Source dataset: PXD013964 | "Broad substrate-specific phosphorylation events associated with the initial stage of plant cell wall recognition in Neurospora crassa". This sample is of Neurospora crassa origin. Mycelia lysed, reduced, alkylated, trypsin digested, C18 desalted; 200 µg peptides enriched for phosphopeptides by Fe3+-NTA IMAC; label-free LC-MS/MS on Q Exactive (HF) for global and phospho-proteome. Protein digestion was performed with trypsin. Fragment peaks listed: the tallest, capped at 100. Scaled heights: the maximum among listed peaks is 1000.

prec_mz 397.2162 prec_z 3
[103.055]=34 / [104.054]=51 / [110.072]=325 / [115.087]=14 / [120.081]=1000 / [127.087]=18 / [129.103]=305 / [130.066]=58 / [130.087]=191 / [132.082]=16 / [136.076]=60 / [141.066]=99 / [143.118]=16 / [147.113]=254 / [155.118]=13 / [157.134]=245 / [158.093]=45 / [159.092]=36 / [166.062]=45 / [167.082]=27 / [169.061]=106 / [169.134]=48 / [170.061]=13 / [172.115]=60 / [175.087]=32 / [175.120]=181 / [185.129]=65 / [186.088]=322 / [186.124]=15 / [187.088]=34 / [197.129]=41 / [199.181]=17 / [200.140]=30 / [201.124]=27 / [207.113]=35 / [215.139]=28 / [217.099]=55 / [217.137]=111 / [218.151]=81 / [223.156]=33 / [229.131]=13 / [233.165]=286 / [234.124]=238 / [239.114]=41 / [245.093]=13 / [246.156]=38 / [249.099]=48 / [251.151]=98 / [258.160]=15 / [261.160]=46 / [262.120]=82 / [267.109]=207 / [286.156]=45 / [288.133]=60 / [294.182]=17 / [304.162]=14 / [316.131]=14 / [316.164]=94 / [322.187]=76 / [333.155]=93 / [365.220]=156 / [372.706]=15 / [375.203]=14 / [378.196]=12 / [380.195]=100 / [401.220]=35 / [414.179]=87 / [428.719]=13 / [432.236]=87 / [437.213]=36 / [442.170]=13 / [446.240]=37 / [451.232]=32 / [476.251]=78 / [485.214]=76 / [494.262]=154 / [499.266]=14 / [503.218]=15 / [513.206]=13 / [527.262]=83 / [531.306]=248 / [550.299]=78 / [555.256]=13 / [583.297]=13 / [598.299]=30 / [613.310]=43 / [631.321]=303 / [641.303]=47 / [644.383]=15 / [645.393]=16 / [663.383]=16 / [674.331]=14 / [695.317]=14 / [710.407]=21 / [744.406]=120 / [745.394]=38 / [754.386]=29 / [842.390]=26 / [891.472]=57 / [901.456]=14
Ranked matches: {"LANFIHEFAK": 0.99}
Monoisotopic mass: 1188.6291 Da; Precursor mass error: -2.0 ppm; Matched intensity: 69%; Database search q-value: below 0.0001; Protein: phosphoserine transaminase (ser-7, Q7RWH9); Residues: 419-428; Species: Neurospora crassa; Residues the ladder does not order: L1-A2
Fragment annotation: 120.081 imm(F) | 110.072 imm(H) | 186.088 internal AN | 129.103 y1-18 | 631.321 y5 | 233.165 internal FI-28 | 147.113 y1 | 157.134 a2 | 234.124 internal NF-28 | 267.109 internal HE | 130.087 y1-17 | 365.220 y3 | 494.262 y4 | 744.406 y6 | 380.195 internal IHE | 251.151 internal IH | 316.164 y5(2+) | 333.155 internal ANF | 414.179 internal HEF | 527.262 internal FIHE | 262.120 internal NF | 218.151 y2 | 476.251 y4-18 | 485.214 internal HEFA | 185.129 b2 | 891.472 y7 | 249.099 internal HE-18 | 261.160 internal FI | 158.093 internal AN-28 | 613.310 y5-18 | 239.114 internal HE-28 | 446.240 b4 | 223.156 internal IH-28 | 200.140 y2-18 | 201.124 y2-17 | 372.706 y6(2+) | 375.203 internal NFI